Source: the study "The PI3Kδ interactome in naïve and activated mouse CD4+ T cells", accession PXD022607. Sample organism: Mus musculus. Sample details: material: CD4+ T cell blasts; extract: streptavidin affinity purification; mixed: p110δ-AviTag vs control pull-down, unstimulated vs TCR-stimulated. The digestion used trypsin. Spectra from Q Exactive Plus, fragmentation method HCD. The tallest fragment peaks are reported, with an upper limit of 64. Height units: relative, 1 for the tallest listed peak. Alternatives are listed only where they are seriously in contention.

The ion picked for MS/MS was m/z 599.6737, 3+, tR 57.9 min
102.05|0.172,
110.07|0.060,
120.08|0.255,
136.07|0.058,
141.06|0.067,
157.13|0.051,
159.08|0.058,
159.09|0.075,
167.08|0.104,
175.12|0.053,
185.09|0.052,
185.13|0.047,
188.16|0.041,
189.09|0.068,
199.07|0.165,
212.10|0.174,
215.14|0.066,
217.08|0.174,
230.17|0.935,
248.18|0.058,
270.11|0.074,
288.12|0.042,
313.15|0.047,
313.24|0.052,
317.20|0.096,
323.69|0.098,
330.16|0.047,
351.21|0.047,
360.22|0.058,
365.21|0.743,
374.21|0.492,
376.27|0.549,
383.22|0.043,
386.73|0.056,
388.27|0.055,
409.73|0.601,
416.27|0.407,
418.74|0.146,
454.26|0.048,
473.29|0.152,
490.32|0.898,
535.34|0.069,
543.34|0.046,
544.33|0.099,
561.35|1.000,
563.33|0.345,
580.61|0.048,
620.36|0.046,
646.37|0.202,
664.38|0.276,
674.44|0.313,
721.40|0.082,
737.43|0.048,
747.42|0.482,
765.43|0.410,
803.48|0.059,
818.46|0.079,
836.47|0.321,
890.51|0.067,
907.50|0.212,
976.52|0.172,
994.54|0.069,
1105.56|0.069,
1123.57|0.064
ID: (tmt)-SVFTTAASELANK(tmt)
Probability correct: 99%
Also possible: none found
Elemental formula: C74[13C]8H135N17[15N]2O25; Theoretical neutral mass: 1796.0086 Da; Bonds covered: 12 of 12; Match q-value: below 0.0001; Protein match: E3 SUMO-protein ligase RanBP2 (Ranbp2, Q9ERU9)
Interpreted peaks:
102.05|0.172 <imm(E)>,
110.07|0.060 <n/a>,
120.08|0.255 <imm(F)>,
136.07|0.058 <n/a>,
141.06|0.067 <AS-H2O internal>,
157.13|0.051 <LA-CO internal>,
159.08|0.058 <AS internal>,
159.09|0.075 <n/a>,
167.08|0.104 <n/a>,
175.12|0.053 <n/a>,
185.09|0.052 <n/a>,
185.13|0.047 <LA internal>,
188.16|0.041 <n/a>,
189.09|0.068 <SE-CO internal>,
199.07|0.165 <SE-H2O internal>,
212.10|0.174 <n/a>,
215.14|0.066 <n/a>,
217.08|0.174 <SE internal>,
230.17|0.935 <tag ion>,
248.18|0.058 <n/a>,
270.11|0.074 <ASE-H2O internal>,
288.12|0.042 <ASE internal>,
313.15|0.047 <n/a>,
313.24|0.052 <n/a>,
317.20|0.096 <b1>,
323.69|0.098 <n/a>,
330.16|0.047 <SEL internal>,
351.21|0.047 <n/a>,
360.22|0.058 <n/a>,
365.21|0.743 <n/a>,
374.21|0.492 <n/a>,
376.27|0.549 <y1>,
383.22|0.043 <n/a>,
386.73|0.056 <n/a>,
388.27|0.055 <a2>,
409.73|0.601 <n/a>,
416.27|0.407 <b2>,
418.74|0.146 <n/a>,
454.26|0.048 <n/a>,
473.29|0.152 <y2-NH3>,
490.32|0.898 <y2>,
535.34|0.069 <a3>,
543.34|0.046 <y3-H2O>,
544.33|0.099 <y3-NH3>,
561.35|1.000 <y3>,
563.33|0.345 <b3>,
580.61|0.048 <n/a>,
620.36|0.046 <n/a>,
646.37|0.202 <b4-H2O>,
664.38|0.276 <b4>,
674.44|0.313 <y4>,
721.40|0.082 <n/a>,
737.43|0.048 <a5>,
747.42|0.482 <b5-H2O>,
765.43|0.410 <b5>,
803.48|0.059 <y5>,
818.46|0.079 <b6-H2O>,
836.47|0.321 <b6>,
890.51|0.067 <y6>,
907.50|0.212 <b7>,
976.52|0.172 <b8-H2O>,
994.54|0.069 <b8>,
1105.56|0.069 <b9-H2O>,
1123.57|0.064 <b9>